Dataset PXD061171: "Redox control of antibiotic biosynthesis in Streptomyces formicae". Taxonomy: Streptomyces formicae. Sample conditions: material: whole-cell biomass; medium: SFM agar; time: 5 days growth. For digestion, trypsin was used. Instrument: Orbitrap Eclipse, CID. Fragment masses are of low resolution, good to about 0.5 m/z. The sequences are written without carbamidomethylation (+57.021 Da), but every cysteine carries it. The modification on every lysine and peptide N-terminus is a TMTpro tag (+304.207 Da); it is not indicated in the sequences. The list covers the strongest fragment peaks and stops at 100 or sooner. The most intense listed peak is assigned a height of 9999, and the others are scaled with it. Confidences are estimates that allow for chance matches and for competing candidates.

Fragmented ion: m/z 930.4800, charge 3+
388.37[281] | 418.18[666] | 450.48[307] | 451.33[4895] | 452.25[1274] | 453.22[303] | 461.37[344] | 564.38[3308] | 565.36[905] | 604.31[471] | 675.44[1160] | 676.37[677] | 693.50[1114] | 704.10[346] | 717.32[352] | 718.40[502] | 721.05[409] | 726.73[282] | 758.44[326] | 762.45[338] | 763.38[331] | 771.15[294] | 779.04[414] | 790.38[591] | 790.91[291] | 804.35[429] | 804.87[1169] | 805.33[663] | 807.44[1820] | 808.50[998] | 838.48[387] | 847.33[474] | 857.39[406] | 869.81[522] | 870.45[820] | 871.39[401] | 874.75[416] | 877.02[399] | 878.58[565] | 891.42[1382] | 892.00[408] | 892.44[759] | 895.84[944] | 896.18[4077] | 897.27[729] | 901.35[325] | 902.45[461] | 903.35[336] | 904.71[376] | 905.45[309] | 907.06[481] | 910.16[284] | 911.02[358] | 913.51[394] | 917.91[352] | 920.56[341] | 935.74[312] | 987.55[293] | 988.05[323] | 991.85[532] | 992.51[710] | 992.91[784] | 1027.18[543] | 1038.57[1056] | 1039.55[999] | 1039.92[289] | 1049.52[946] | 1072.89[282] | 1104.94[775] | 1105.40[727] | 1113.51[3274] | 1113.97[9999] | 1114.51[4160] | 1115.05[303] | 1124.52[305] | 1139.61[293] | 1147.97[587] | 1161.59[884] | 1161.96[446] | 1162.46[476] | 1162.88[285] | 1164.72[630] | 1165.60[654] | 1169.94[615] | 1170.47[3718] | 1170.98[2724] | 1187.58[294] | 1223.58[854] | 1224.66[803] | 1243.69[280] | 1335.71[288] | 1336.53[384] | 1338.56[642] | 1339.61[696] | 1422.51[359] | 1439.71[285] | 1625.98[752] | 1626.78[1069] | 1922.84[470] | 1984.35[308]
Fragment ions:
ion	m/z
y1	451.33
y2	564.38
y3	693.50
y4	807.44
y5	920.56
y7	1164.72
b1	418.18
b2	604.31
b3	675.44
b4	762.45
b5	891.42
b6	1038.57
b8	1223.58
b9	1338.56
b10	1439.71
b16 2+	1113.97
b17 2+	1170.47
b11-H2O 2+ or b11-NH3 2+	804.87
y1 isotope	452.25
y2 isotope	565.36
y4 isotope	808.50
b8 isotope	1224.66
Shortlist:
1. LWASEFGQDTWDELNEIK - 99%
Chemical formula: C115[13C]14H191N25[15N]4O39; Precursor mass error: -0.8 ppm; Explained intensity: 43%; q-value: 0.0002; From protein: Glucose/Sorbosone dehydrogenase domain-containing protein (KY5_5667c, A0A291QGX3); Protein's organism: Streptomyces formicae; Order not shown by the fragments: G7-Q8, D12-E13